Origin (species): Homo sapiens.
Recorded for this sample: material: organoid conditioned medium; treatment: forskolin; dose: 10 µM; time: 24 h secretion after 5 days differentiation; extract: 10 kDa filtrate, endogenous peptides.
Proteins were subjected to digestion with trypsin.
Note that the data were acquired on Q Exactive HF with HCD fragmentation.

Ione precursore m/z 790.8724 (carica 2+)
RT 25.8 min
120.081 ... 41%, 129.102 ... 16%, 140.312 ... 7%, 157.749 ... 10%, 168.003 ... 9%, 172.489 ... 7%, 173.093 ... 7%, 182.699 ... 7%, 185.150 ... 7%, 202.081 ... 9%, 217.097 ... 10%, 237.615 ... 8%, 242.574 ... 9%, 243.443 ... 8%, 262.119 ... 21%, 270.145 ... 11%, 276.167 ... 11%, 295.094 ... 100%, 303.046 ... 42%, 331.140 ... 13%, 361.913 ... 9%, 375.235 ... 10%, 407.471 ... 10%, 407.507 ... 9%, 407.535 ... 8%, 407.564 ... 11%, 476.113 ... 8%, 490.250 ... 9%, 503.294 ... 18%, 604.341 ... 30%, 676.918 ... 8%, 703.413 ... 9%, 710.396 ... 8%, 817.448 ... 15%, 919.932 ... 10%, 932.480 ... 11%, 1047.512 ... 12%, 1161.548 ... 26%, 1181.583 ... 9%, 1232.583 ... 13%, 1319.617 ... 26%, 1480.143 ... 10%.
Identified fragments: 276.17 is y2, 375.24 is y3, 503.29 is y4, 604.34 is y5, 703.41 is y6, 817.45 is y7, 932.48 is y8, 1047.51 is y9, 1161.55 is y10, 1232.58 is y11, 1319.62 is y12, 262.12 is b2, 331.14 is b3-H2O, 202.08 is int(NS), 120.08 is F immonium
Assignment: FNSANDDNVTQVRT, probability 0.99
Molecular formula: C64H101N21O26
Calculated monoisotopic mass: 1579.7227 Da
Explained intensity: 42%
Bond coverage: 11 of 13
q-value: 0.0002
Protein: Catalase (CAT, P00432)
Location: 432-445
Taxon: Bos taurus
Precursor neutral mass: 1579.730 Da
Stretches of unproven order: F1-N2, R13-T14